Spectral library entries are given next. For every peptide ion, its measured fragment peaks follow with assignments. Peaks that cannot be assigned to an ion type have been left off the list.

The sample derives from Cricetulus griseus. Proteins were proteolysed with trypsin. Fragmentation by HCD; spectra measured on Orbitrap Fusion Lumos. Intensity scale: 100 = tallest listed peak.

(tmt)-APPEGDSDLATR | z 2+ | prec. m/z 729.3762
```
mz:175.119 ab:17 = y1
mz:199.108 ab:7 = int. PE-CO
mz:227.103 ab:7 = int. PE
mz:230.170 ab:100 = tag ion
mz:259.140 ab:11 = y2-NH3
mz:273.213 ab:64 = a1
mz:301.208 ab:75 = b1
mz:330.177 ab:6 = y3-NH3
mz:398.259 ab:7 = b2
mz:460.288 ab:72 = y4
mz:496.205 ab:16 = int. PPEGD
mz:530.749 ab:12 = y10²⁺
mz:575.316 ab:7 = y5
mz:579.276 ab:32 = y11²⁺
mz:601.209 ab:9 = int. PEGDSD
mz:624.356 ab:11 = b4
mz:662.347 ab:45 = y6
mz:796.405 ab:10 = b6
mz:834.396 ab:28 = y8
mz:963.441 ab:17 = y9
mz:998.464 ab:27 = b8
mz:1060.491 ab:39 = y10
mz:1139.540 ab:6 = y11-H2O
mz:1140.519 ab:7 = y11-NH3
mz:1157.544 ab:91 = y11
```
Est. probability: 99%

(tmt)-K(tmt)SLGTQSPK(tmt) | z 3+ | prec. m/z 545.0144
```
mz:230.170 ab:75 = tag ion
mz:237.168 ab:11 = y2²⁺
mz:337.734 ab:23 = b2²⁺
mz:376.277 ab:42 = y1
mz:394.276 ab:19 = b3²⁺
mz:422.786 ab:15 = b4²⁺
mz:473.329 ab:100 = y2
mz:537.340 ab:55 = b6²⁺
mz:539.010 ab:18 = p-H2O³⁺
mz:539.339 ab:25 = p-NH3³⁺
mz:560.361 ab:33 = y3
mz:580.857 ab:26 = b7²⁺
mz:671.394 ab:11 = y4-NH3
mz:844.565 ab:11 = b4
mz:846.488 ab:18 = y6
mz:945.614 ab:13 = b5
mz:1046.605 ab:11 = y8
mz:1073.673 ab:14 = b6
mz:1132.708 ab:12 = a7
mz:1160.708 ab:13 = b7
```
Est. probability: 99%

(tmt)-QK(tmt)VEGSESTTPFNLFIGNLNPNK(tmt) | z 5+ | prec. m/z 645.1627
```
mz:120.081 ab:14 = Imm-F
mz:217.134 ab:16 = int. PF-CO
mz:230.171 ab:27 = tag ion
mz:245.129 ab:10 = int. PF
mz:285.156 ab:8 = int. IGN
mz:294.190 ab:26 = y3²⁺
mz:359.172 ab:21 = int. PFN
mz:376.277 ab:29 = y1
mz:472.256 ab:7 = int. PFNL
mz:472.303 ab:12 = b4²⁺
mz:490.320 ab:25 = y2
mz:500.814 ab:7 = b5²⁺
mz:544.330 ab:14 = b6²⁺
mz:587.372 ab:100 = y3
mz:608.851 ab:32 = b7²⁺
mz:643.362 ab:11 = b8-H2O²⁺
mz:652.368 ab:24 = b8²⁺
mz:693.886 ab:35 = b9-H2O²⁺
mz:701.415 ab:15 = y4
mz:702.891 ab:25 = b9²⁺
mz:744.410 ab:39 = b10-H2O²⁺
mz:753.415 ab:45 = b10²⁺
mz:875.477 ab:9 = b12²⁺
mz:932.498 ab:16 = b13²⁺
mz:985.564 ab:7 = y7
```
Est. probability: 99%

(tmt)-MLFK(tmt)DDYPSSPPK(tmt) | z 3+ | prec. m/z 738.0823
```
mz:230.171 ab:100 = tag ion
mz:333.217 ab:9 = a1
mz:361.212 ab:17 = b1
mz:376.277 ab:52 = y1
mz:473.329 ab:33 = y2
mz:474.295 ab:13 = b2
mz:547.329 ab:14 = b5²⁺
mz:570.383 ab:49 = y3
mz:604.842 ab:78 = b6²⁺
mz:621.364 ab:8 = b3
mz:657.414 ab:16 = y4
mz:686.374 ab:10 = b7²⁺
mz:744.449 ab:9 = y5
mz:841.500 ab:19 = y6
mz:1004.563 ab:10 = y7
mz:1208.676 ab:14 = b6
```
Est. probability: 99%